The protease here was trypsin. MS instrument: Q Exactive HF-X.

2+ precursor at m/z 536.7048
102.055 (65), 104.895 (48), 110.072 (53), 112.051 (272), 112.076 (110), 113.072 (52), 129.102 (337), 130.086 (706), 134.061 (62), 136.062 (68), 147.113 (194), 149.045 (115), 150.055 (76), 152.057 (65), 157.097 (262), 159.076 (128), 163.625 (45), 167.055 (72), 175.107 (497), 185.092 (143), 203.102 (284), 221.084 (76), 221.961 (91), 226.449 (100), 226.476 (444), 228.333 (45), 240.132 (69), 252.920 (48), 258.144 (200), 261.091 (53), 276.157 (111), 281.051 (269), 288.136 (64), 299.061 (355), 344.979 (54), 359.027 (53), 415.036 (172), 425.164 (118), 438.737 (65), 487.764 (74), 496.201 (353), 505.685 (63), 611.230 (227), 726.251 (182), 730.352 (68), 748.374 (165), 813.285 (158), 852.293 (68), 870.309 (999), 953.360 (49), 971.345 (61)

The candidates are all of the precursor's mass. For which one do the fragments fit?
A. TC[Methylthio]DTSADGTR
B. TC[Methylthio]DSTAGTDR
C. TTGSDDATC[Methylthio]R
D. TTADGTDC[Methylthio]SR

C, i.e. TTGSDDATC[Methylthio]R.

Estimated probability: 99%
What each peak is:
y3: 425.164
y4: 496.201
y5: 611.230
y6: 726.251
y7: 813.285
y8: 870.309
y9: 971.345
b2: 203.102
y8-H2O: 852.293
b2-H2O: 185.092
a2: 175.107